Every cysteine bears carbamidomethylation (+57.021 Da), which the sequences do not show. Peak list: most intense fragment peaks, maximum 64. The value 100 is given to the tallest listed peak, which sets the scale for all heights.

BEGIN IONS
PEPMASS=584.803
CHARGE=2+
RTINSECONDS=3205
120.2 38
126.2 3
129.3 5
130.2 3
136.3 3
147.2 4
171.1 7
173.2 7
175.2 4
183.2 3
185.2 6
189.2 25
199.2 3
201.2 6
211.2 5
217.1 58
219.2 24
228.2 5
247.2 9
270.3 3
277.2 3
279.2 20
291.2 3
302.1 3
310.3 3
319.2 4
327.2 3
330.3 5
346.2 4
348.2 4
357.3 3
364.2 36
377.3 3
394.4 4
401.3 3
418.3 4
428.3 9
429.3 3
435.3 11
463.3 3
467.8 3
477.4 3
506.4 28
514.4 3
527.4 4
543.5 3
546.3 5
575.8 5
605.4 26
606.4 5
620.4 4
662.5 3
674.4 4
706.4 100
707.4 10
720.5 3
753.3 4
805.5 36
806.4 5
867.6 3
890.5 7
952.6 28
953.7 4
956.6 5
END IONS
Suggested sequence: SEFVTVARPY
Reliability: 99%
Molecular formula: C54H81N13O16; Intensity explained: 71%; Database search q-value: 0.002; Observed mass: 1167.591 Da; Termini: one end was not made by the enzyme
Fragment matches: {"Imm-F": 120.2, "Imm-Y": 136.3, "a2": 189.2, "b2-H2O": 199.2, "b2": 217.1, "y2": 279.2, "b3-H2O": 346.2, "b3": 364.2, "y3-NH3": 418.3, "y3": 435.3, "b4": 463.3, "y4": 506.4, "b5-H2O": 546.3, "y5": 605.4, "y5+i": 606.4, "y6": 706.4, "y6+i": 707.4, "y7": 805.5, "y7+i": 806.4, "b8": 890.5, "y8": 952.6, "y8+i": 953.7}

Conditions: Digestion of the proteins employed trypsin. Run on Orbitrap Fusion Lumos. Fragment m/z values are accurate only to about 0.5.